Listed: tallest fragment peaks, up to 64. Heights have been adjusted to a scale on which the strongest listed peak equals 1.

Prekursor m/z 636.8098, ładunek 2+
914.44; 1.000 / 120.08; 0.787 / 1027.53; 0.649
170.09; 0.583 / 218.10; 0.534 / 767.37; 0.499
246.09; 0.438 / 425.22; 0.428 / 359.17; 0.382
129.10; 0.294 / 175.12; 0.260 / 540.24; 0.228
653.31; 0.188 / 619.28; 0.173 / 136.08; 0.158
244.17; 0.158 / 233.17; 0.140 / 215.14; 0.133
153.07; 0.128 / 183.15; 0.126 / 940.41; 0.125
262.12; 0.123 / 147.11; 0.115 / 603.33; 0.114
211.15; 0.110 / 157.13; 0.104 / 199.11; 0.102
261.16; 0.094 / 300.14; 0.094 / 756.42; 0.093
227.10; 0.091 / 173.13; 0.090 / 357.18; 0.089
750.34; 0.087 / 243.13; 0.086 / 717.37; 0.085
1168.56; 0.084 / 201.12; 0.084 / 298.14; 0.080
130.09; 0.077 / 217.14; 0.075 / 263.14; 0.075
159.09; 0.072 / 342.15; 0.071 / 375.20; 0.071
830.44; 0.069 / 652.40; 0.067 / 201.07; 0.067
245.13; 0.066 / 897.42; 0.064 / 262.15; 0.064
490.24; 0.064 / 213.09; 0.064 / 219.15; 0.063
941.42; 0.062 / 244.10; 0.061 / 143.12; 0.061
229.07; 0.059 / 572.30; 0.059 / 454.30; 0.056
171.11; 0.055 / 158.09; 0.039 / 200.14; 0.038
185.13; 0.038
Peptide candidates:
#1 NMLFNIDYSR | very high, 99%
Modifications: none
Intensity explained: 59%
Cleavages seen: 7 of 9
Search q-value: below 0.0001
Observed mass: 1271.605 Da
Assigned peaks:
* 120.08 = immonium F
* 136.08 = immonium Y
* 158.09 = y1-NH3
* 175.12 = y1
* 217.14 = int. ML-CO
* 218.10 = a2
* 229.07 = b2-NH3
* 233.17 = int. LF-CO
* 245.13 = int. ML
* 246.09 = b2
* 261.16 = int. LF
* 262.12 = int. FN
* 262.15 = y2
* 342.15 = b3-NH3
* 359.17 = b3
* 375.20 = int. LFN
* 425.22 = y3
* 540.24 = y4
* 750.34 = y6-NH3
* 767.37 = y6
* 897.42 = y7-NH3
* 914.44 = y7
* 1027.53 = y8

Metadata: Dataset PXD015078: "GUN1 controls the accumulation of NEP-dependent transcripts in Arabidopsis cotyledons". In terms of species, the sample is from Arabidopsis thaliana. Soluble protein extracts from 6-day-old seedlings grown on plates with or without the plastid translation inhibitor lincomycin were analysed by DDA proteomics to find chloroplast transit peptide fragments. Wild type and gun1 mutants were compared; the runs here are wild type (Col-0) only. Experimental condition: strain: Col-0; genotype: wild type; material: seedlings (cotyledons); treatment: lincomycin; time: 6 days after sowing; extract: soluble protein fraction. The digestion used trypsin. Instrument | Q Exactive.